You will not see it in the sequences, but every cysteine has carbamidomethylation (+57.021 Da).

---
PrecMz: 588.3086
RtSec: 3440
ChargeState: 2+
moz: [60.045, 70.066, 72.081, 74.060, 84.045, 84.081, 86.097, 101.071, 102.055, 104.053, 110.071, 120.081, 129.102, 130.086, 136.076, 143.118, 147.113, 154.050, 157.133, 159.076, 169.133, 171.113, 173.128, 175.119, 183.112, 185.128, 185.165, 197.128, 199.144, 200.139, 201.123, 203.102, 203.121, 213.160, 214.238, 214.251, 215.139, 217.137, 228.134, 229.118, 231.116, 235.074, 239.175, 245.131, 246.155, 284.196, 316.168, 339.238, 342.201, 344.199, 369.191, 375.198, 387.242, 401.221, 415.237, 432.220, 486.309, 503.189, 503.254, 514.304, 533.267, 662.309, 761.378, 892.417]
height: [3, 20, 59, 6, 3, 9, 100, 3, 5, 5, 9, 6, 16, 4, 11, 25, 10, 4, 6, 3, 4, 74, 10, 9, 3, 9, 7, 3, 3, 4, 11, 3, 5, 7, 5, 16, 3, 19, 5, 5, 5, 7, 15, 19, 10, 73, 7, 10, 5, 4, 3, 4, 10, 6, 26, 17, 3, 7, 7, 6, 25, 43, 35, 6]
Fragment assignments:
86.097: L/I immonium
171.113: b2
284.196: b3
72.081: V immonium
662.309: y6
761.378: y7
415.237: b4
533.267: y5
143.118: a2
217.137: int(LM-CO)
245.131: int(LM)
432.220: y4
201.123: int(VE-CO)
246.155: y2
387.242: a4
175.119: y1
185.128: int(AL)
503.254: y9++
316.168: int(ALM)
892.417: y8
514.304: b5
157.133: int(AL-CO)
74.060: T immonium
104.053: M immonium
229.118: int(VE)
231.116: int(MV)
102.055: E immonium
203.121: int(MV-CO)
344.199: int(LMV)
375.198: y3
486.309: a5
84.045: E-H2O immonium
159.076: int(TG)
Likeliest peptide: VALMVETGEAR - 99%
Mods: none
Chemical formula: C49H86N14O17S
Calculated monoisotopic mass: 1174.6016 Da
Precursor mass error: +0.9 ppm
Explained intensity: 75%
Backbone bonds with an ion: 9 of 10
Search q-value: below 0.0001
Source protein: Glutamate synthase [NADH] (CNAG_04862, J9VXJ9)
Protein positions: 658-668
Organism: Cryptococcus neoformans
Observed mass: 1174.603 Da

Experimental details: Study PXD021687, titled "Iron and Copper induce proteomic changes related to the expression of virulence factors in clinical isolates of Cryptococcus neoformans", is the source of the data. Derived from Cryptococcus neoformans VNI. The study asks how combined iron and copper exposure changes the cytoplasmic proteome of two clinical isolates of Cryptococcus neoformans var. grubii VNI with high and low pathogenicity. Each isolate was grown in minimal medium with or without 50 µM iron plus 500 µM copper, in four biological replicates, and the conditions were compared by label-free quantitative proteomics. Sample details: strain: clinical isolate 2807 (VNI); material: cytoplasmic protein extract of yeast cells; medium: minimal medium. Proteins were cut into peptides with trypsin. The experiment used Q Exactive HF as its mass spectrometer.